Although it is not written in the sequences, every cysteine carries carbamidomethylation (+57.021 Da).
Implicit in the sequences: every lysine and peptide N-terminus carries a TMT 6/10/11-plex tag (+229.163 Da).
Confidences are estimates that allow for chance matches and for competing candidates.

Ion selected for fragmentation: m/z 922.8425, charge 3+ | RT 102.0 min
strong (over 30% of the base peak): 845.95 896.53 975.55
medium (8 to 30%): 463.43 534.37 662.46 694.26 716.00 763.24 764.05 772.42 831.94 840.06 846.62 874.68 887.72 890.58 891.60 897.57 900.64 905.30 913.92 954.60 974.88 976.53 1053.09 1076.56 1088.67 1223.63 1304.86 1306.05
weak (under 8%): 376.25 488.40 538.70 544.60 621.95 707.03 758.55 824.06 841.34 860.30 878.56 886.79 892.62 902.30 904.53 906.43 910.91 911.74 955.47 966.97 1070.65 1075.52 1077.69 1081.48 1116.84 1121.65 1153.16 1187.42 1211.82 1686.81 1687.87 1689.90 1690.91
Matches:
- DTSKPTPGTSLFTPSEGAASK (confidence 0.99)
Modifications: only the fixed ones
Precursor mass error: +0.0 ppm
Matched intensity: 62%
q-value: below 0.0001
From protein: Zinc finger protein 609 (ZNF609, O15014)
Residues: 98-118
What each peak is: 896.53 (b13^2), 975.55 (y8), 845.95 (b12^2), 890.58 (b4), 1076.56 (y9), 662.46 (y5), 887.72 (b13-18^2), 772.42 (b11^2), 716.00 (b10^2), 1053.09 (b16^2), 1223.63 (y10), 891.60 (b4+i), 976.53 (y8+i), 463.43 (y2), 534.37 (y3), 763.24 (y13^2), 1088.67 (b6), 840.06 (y15^2), 488.40 (y8^2), 878.56 (y7), 707.03 (b10-18^2), 1077.69 (y9+i), 376.25 (y1), 1081.48 (b17^2), 1211.82 (y20^2), 1070.65 (b6-18), 621.95 (b8^2)

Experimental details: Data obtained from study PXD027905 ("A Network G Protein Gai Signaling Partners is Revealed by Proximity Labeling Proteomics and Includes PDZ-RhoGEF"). Origin (species): Homo sapiens. Digestion protease: trypsin. How were the spectra acquired? On Orbitrap Fusion, using CID. Fragment masses are of low resolution, good to about 0.5 m/z.